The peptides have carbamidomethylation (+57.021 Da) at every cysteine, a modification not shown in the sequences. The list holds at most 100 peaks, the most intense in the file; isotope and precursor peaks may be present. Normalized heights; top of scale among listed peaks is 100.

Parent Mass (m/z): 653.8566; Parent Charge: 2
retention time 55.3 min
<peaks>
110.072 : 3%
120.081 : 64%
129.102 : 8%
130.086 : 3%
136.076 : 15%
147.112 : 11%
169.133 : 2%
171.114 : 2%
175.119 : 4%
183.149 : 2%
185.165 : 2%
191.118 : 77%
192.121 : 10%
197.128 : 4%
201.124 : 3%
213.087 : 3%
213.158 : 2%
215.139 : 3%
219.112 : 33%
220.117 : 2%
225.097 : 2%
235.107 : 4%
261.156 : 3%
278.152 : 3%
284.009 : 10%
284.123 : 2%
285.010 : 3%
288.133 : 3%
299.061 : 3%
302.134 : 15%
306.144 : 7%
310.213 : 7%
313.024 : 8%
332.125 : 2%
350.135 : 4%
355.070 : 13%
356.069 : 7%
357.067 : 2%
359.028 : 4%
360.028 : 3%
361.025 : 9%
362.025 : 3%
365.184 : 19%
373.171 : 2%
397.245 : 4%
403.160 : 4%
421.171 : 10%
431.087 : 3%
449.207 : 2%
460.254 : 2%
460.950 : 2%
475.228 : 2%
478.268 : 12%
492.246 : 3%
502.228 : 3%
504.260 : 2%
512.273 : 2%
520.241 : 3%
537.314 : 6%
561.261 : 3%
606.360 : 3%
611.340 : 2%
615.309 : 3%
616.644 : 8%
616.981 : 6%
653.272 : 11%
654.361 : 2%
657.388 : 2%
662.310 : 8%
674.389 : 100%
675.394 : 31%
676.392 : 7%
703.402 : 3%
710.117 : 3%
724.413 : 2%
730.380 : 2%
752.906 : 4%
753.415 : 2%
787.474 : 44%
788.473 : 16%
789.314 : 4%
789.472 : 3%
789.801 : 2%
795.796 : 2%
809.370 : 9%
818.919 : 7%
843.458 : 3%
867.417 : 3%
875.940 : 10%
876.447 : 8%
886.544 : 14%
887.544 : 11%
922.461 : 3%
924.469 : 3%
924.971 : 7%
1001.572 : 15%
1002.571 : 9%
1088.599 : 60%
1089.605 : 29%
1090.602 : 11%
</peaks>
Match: AFSDVLPVLSMK (confidence 0.99)
PTMs: none
Calculated mass: 1305.7003 Da
Precursor mass error: -1.2 ppm
Intensity explained: 74%
Bonds covered: 10 of 11
Measured neutral mass: 1305.699 Da
Explained peaks: 147.112: y1+; 278.152: y2+; 365.184: y3+; 478.268: y4+; 674.389: y6+; 787.474: y7+; 886.544: y8+; 1001.572: y9+; 1088.599: y10+; 219.112: b2+; 306.144: b3+; 421.171: b4+; 520.241: b5+; 730.380: b7+; 129.102: y1-H2O+; 130.086: y1-NH3+; 460.254: y4-H2O+; 288.133: b3-H2O+; 403.160: b4-H2O+; 502.228: b5-H2O+; 615.309: b6-H2O+; 191.118: a2+; 492.246: a5+; 169.133: internal-PV-CO; 185.165: internal-VL-CO; 197.128: internal-PV; 201.124: internal-LS; 213.158: internal-VL; 235.107: internal-FS; 284.123: internal-SDV-H2O; 302.134: internal-SDV; 310.213: internal-VLP; 332.125: internal-FSD-H2O; 350.135: internal-FSD; 397.245: internal-PVLS; 120.081: F immonium; 192.121: a2+ isotope; 220.117: b2+ isotope; 675.394: y6+ isotope; 676.392: y6+ 2nd isotope; 788.473: y7+ isotope; 789.472: y7+ 2nd isotope; 887.544: y8+ isotope; 1002.571: y9+ isotope; 1089.605: y10+ isotope; 1090.602: y10+ 2nd isotope

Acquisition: The sample analysed here came from Homo sapiens. Ions fragmented via HCD.